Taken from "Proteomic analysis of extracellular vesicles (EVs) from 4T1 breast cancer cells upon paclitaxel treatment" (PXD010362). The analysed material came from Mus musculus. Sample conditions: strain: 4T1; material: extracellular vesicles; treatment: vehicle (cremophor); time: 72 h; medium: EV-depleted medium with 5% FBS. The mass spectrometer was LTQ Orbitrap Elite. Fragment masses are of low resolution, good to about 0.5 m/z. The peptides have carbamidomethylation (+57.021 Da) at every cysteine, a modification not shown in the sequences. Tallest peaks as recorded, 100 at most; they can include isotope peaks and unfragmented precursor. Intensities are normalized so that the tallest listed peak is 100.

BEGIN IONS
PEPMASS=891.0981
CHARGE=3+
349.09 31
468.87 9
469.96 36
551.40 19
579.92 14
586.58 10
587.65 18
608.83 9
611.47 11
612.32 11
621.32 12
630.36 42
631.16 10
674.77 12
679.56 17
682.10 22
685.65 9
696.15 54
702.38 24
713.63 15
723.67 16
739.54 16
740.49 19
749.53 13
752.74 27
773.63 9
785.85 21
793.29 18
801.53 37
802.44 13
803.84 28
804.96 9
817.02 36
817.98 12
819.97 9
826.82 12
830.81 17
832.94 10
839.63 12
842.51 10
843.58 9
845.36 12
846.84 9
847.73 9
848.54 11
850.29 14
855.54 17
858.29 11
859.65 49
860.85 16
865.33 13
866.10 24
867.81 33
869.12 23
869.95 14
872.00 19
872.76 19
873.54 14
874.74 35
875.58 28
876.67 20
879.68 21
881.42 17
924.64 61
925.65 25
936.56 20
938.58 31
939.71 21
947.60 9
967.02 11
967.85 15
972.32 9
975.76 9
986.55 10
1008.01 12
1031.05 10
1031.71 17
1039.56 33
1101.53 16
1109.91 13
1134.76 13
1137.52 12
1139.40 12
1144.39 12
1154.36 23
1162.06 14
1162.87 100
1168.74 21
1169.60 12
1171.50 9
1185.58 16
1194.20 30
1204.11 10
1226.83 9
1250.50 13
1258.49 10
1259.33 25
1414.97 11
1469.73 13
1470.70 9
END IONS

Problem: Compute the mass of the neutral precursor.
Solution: 2670.272 Da, i.e. (m/z − 1.00728) × 3.

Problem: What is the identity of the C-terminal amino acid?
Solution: That is arginine (R).

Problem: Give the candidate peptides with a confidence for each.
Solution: RGQTCVVHYTGMLEDGKKFDSSR, confident

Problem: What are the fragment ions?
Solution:
y3	349.09
y5	611.47
y6	739.54
y8	924.64
y9	1039.56
y10	1168.74
y13	1469.73
y22++	1258.49
b6	702.38
b7	801.53
b8	938.58
b8++	469.96
b9	1101.53
b9++	551.40
b11++	630.36
b12++	696.15
b13++	752.74
b14++	817.02
b15++	874.74
b17++	967.02
b18++	1031.05
b20++	1162.06
b10-NH3	1185.58
y15++ or y7	867.81
b7 isotope	802.44
y8 isotope	925.65
b8 isotope	939.71
y10 isotope	1169.60
y13 isotope	1470.70

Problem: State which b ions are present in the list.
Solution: b6, b7, b8, b9, b11, b12, b13, b14, b15, b17, b18 and b20.